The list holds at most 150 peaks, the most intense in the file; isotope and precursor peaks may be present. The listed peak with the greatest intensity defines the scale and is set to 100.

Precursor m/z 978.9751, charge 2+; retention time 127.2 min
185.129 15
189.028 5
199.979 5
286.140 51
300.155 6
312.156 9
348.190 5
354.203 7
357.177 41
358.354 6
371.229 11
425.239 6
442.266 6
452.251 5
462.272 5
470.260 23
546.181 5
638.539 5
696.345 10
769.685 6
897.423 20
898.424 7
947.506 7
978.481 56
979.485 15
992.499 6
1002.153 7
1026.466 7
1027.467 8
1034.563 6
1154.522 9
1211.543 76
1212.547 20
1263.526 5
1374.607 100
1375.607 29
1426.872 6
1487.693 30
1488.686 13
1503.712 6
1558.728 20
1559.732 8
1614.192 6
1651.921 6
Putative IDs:
* IGDIAIYGQESNYTAWR	near certain, 99%
Chemical formula: C88H129N23O28; Calculated monoisotopic mass: 1955.9377 Da; Error: -1.1 ppm; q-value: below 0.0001; Protein's organism: Chlorobaculum tepidum; Precursor neutral mass: 1955.936 Da
Peak annotations:
y5	696.345
y7	897.423
y8	1026.466
y9	1154.522
y10	1211.543
y11	1374.607
y12	1487.693
y13	1558.728
b3	286.140
b5	470.260
b5-18	452.251
a5	442.266
IA internal	185.129
DIA internal	300.155
AIY internal	348.190
GDIA internal	357.177
y7 M+1	898.424
y8 M+1	1027.467
y10 M+1	1212.547
y11 M+1	1375.607
y12 M+1	1488.686
y13 M+1	1559.732

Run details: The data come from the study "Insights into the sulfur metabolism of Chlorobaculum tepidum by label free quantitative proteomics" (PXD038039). organism=Chlorobaculum tepidum TLS. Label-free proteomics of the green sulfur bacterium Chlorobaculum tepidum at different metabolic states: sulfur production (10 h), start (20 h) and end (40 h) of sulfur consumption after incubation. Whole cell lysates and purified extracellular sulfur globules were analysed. Conditions of this sample: material: whole cell lysate; time: 20 hours post incubation. For digestion, trypsin was used. For these spectra the fragmentation method was HCD.